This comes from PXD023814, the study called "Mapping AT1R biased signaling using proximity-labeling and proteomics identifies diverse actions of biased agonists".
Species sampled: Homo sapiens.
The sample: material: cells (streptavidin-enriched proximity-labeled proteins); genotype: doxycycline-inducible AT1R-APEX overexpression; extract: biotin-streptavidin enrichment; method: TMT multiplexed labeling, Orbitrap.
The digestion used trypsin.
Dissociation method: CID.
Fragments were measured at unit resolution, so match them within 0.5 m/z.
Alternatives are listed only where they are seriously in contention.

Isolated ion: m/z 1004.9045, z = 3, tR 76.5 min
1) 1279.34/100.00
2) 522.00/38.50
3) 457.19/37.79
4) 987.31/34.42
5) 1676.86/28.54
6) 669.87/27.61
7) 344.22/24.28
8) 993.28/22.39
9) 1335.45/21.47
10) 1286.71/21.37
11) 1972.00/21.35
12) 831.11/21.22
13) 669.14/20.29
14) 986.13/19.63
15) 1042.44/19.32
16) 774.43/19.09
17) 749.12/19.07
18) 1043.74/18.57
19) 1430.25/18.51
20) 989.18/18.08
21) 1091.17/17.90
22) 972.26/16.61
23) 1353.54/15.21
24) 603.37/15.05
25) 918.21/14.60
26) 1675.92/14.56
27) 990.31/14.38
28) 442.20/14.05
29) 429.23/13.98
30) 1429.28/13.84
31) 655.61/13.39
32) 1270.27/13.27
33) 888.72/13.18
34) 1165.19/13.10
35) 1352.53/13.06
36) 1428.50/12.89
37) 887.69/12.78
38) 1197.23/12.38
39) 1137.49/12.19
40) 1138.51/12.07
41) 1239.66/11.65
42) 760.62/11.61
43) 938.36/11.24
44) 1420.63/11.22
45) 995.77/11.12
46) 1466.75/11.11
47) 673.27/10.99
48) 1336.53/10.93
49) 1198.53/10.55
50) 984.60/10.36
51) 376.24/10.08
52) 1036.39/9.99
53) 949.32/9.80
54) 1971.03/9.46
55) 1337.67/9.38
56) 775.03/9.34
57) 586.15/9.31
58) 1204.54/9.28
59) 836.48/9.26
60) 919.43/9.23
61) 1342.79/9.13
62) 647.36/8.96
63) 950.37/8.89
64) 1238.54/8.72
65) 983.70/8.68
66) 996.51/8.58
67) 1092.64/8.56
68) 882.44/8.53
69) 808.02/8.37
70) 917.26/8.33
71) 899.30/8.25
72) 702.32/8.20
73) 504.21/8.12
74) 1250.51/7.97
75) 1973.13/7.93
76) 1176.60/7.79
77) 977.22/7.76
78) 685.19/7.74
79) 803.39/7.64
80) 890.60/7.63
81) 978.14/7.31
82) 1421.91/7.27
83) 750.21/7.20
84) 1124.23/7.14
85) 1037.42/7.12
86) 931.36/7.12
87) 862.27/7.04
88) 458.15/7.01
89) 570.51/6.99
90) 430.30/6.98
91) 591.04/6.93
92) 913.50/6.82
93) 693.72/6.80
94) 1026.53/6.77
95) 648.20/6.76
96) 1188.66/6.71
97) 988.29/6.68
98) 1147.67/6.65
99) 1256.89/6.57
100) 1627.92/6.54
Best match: [TMT6plex]-NIPMK[TMT6plex]PPTPLLNTTSSLSGYPLGR (confidence 99%)
PTMs: a TMT 6/10/11-plex tag on the N-terminus and a TMT 6/10/11-plex tag on K5 | Precursor error: +1.1 ppm | Share of listed intensity explained: 33% | Bond coverage: 18 of 23 | Species: Homo sapiens | Residues whose order the peaks leave open: P3-M4, P9-L10, P21-R24
Assignments: 442.20 -> y4, 749.12 -> y7, 862.27 -> y8, 949.32 -> y9, 1036.39 -> y10, 1137.49 -> y11, 1238.54 -> y12, 1352.53 -> y13, 1675.92 -> y16, 888.72 -> y17++, 1971.03 -> y19, 986.13 -> y19++, 890.60 -> y23+++, 344.22 -> b1, 457.19 -> b2, 685.19 -> b4, 1042.44 -> b5, 522.00 -> b5++, 570.51 -> b6++, 774.43 -> b10++, 831.11 -> b11++, 938.36 -> b13++, 989.18 -> b14++, 1176.60 -> b18++, 1204.54 -> b19++, 931.36 -> y9-H2O, 429.23 -> a2, 1335.45 -> y23++ or y13-NH3, 458.15 -> b2 isotope, 750.21 -> y7 isotope, 1037.42 -> y10 isotope